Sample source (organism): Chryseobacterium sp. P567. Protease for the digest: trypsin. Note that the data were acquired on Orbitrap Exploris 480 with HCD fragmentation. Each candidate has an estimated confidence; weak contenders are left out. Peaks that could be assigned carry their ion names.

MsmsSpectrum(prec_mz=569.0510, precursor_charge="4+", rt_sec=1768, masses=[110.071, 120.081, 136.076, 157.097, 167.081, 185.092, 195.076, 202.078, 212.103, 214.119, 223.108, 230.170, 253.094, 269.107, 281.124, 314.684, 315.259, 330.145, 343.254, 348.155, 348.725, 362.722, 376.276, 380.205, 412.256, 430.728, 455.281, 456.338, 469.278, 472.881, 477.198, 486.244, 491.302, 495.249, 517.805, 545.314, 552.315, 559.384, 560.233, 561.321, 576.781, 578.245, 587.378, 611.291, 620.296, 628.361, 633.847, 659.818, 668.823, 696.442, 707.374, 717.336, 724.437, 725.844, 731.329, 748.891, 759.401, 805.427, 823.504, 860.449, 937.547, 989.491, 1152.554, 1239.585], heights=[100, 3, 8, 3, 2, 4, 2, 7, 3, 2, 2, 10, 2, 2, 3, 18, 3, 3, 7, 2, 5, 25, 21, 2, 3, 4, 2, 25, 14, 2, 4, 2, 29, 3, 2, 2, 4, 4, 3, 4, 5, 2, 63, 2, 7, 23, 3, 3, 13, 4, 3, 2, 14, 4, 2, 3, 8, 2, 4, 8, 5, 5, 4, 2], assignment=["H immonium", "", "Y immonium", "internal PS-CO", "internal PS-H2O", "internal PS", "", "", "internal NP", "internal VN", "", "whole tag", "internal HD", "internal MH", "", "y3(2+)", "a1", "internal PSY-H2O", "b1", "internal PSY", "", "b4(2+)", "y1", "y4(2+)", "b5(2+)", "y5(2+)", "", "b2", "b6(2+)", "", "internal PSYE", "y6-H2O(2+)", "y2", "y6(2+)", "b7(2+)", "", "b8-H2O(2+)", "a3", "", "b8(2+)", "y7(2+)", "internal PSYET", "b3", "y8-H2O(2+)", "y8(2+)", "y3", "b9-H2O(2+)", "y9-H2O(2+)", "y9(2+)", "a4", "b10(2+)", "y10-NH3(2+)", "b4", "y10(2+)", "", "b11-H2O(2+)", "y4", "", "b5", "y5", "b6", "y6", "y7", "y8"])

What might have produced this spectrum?
[TMT6plex]-ILMHVNPSYETMHDK[TMT6plex], almost certain

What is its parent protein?
Dihydropteroate synthase (folP, A0A411DQK3, Chryseobacterium indologenes), residues 154 to 168.

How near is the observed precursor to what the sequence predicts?
The m/z calculates to 569.0510, so the error is 0.0 ppm.

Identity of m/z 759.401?
That peak, m/z 759.401, is y4: the last 4 residues (MHDK), charge 1+.

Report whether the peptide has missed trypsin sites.
None.